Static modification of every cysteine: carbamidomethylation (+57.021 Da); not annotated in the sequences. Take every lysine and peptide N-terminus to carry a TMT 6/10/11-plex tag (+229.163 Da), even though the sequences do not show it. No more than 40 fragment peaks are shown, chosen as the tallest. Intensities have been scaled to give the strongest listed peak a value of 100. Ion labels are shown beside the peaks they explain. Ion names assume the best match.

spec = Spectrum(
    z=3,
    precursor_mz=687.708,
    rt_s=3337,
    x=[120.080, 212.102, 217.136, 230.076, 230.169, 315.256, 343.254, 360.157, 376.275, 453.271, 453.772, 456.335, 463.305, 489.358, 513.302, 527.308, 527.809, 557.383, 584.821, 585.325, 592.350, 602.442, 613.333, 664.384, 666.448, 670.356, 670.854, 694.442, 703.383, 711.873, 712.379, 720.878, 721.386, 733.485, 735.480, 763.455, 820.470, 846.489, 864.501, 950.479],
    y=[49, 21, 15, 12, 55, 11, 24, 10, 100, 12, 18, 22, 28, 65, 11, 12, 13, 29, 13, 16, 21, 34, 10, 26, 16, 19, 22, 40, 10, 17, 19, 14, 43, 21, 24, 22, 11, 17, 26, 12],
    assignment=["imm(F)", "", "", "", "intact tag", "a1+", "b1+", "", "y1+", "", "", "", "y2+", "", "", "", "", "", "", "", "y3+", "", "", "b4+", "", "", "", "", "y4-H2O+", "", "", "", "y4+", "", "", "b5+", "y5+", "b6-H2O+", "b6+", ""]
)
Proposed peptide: LFSSVTFETVEESK (99%)
Chemical formula: C88[13C]8H151N17[15N]2O30
Matched intensity: 46%
Backbone bonds with an ion: 9 of 13
Taxon: Homo sapiens
Observed mass: 2060.102 Da

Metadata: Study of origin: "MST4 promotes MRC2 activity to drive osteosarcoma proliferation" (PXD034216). The sample analysed here came from Homo sapiens. Recorded for this sample: strain: SaOS-2; material: osteosarcoma cells; tmt mix: MST4 overexpression and empty vector control, three replicates each. The digesting enzyme was trypsin. These are HCD spectra acquired on Orbitrap Fusion.